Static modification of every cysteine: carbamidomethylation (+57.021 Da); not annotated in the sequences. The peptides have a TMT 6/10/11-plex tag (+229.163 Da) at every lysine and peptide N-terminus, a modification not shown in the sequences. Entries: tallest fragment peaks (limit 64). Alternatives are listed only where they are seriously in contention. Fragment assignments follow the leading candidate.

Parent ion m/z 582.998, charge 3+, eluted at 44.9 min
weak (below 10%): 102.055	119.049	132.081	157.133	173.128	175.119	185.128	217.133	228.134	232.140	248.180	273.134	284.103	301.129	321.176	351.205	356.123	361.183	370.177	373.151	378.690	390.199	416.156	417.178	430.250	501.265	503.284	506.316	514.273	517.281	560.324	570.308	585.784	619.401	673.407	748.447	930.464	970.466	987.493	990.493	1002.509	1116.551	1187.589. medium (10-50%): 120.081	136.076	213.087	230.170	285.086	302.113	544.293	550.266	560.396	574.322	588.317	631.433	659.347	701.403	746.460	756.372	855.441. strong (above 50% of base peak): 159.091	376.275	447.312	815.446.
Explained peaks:
102.055 E immonium
157.133 internal AL-CO
159.091 W immonium
185.128 internal AL
228.134 internal LN
230.170 whole tag
273.134 internal NW-CO
301.129 internal NW
302.113 internal WD
373.151 internal WDA
376.275 y1
416.156 internal NWD
430.250 b2
447.312 y2
517.281 b3
560.324 a4
560.396 y3
570.308 b4-H2O
588.317 b4
631.433 y4
673.407 a5
701.403 b5
746.460 y5
815.446 b6
1116.551 b8
1187.589 b9
Best match: AESALNWDALAK [99%]
Monoisotopic mass: 1745.9718 Da; Matched intensity: 60%; Bond coverage: 10 of 11; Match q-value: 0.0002; Order not shown by the fragments: A1-E2
Likely interfering peptide: CLAPFGDVANLEGR (3+, m/z 583.31): y1 175.119, y2 232.140, y3 361.183, b2 503.284, b3 574.322, y6 659.347, y9 930.464, b7 990.493

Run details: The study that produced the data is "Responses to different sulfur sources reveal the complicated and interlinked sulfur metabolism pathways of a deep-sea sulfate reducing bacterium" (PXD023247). Source species: Oceanidesulfovibrio marinus. Conditions of this sample: run type: fraction series; strain: CS1; material: cells. The sample was digested using trypsin. MS/MS on Q Exactive Plus, fragmentation by HCD.